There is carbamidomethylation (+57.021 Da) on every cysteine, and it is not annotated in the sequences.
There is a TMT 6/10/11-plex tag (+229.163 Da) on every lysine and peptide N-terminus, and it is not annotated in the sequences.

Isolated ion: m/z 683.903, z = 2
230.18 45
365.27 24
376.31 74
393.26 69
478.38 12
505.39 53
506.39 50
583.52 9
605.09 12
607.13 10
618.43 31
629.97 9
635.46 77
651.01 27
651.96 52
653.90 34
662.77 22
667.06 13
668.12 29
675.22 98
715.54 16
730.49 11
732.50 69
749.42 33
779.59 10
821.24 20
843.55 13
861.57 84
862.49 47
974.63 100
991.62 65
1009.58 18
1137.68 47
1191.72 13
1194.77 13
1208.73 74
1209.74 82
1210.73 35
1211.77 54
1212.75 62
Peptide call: YLENLEK (confidence 40%) or YIENLEK (confidence 35%) or YLENIEK (confidence 20%)
Leucine and isoleucine cannot be told apart here.
Measured neutral mass: 1365.791 Da
Peak annotations (best match): y1 376.31 | y2 505.39 | y3 618.43 | y4 732.50 | y5 861.57 | y6 974.63 | b1 393.26 | b3 635.46 | b4 749.42 | b6 991.62 | y4-NH3 715.54 | y5-H2O 843.55 | a1 365.27 | a2 478.38 | parent-H2O^2 675.22

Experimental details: Sample source (organism): Homo sapiens. The sample: run type: fraction series; strain: Jurkat; material: cells; health: T-cell acute lymphoblastic leukemia cell line; time: 4 hours; tmt channels: vehicle (DMSO) x3, ALV1 1 µM, ALV2 1 µM; fraction: 16. Proteins were proteolysed with trypsin. The measurements used Orbitrap Fusion Lumos as the mass spectrometer and CID for fragmentation. Fragment m/z values are accurate only to about 0.5.